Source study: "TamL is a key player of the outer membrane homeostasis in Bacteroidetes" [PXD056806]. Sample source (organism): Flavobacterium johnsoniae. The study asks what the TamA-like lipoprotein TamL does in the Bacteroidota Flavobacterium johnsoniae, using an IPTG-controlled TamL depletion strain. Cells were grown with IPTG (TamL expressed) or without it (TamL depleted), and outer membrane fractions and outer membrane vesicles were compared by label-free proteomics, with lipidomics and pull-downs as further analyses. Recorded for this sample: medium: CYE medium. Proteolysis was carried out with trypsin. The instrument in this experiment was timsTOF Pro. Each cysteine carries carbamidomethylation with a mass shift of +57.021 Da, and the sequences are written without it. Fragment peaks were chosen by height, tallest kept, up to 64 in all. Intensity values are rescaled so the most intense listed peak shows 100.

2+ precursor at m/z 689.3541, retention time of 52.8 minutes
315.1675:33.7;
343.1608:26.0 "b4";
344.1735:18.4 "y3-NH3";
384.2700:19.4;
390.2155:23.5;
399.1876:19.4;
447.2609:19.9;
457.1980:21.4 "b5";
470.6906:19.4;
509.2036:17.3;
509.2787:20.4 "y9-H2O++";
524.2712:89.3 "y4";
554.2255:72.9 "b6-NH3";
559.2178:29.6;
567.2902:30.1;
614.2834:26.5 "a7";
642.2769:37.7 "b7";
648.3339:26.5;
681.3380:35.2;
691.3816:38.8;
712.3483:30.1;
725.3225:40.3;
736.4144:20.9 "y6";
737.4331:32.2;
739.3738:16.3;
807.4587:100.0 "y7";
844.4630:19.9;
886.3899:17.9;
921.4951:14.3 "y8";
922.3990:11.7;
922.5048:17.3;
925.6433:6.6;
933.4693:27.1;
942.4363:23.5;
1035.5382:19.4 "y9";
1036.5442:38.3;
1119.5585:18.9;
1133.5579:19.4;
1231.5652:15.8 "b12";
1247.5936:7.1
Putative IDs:
  GGDLNNAIVYVDK | probable, 90%
Precursor error: +0.0 ppm
Share of listed intensity explained: 43%
Backbone bonds with an ion: 6 of 12
Organism: Flavobacterium johnsoniae
Precursor neutral mass: 1376.694 Da
Residues whose order the peaks leave open: G1-L4, I8-V9, Y10-D12